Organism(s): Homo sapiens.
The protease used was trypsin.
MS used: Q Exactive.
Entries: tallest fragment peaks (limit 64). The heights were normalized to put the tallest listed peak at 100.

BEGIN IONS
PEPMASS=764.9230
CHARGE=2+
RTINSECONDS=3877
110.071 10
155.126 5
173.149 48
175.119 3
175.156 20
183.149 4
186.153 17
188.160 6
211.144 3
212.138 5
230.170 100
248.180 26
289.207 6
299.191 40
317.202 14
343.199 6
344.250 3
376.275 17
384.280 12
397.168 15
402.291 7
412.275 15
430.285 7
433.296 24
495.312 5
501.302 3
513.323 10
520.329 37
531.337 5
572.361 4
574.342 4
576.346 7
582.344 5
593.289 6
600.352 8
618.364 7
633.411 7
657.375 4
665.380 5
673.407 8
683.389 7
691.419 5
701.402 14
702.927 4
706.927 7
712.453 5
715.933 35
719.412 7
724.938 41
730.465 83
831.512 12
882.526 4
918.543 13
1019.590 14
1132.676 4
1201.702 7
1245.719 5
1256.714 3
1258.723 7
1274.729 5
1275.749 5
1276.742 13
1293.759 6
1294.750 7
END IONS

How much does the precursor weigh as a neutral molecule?
That works out to 1527.831 Da: (m/z − 1.00728) × 2.

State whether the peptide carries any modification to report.
Yes, modified as follows: a TMT 6/10/11-plex tag on the N-terminus, phosphorylation on S1 and a TMT 6/10/11-plex tag on K10.

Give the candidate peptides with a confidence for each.
(tmt)-S(ph)ITSTPLSGK(tmt) (prob. 99%)

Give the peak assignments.
230.17 -> tag ion | 730.47 -> y5 | 520.33 -> y3 | 715.93 -> precursor-H3PO4++ | 433.30 -> y2 | 376.28 -> y1 | 397.17 -> b1 | 412.28 -> b2-H3PO4 | 701.40 -> b5-H3PO4 | 1019.59 -> y8 | 918.54 -> y7 | 831.51 -> y6 | 513.32 -> b3-H3PO4 | 600.35 -> b4-H3PO4 | 633.41 -> y4 | 593.29 -> b3-H2O | 712.45 -> y5-H2O | 1132.68 -> y9

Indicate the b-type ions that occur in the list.
b1.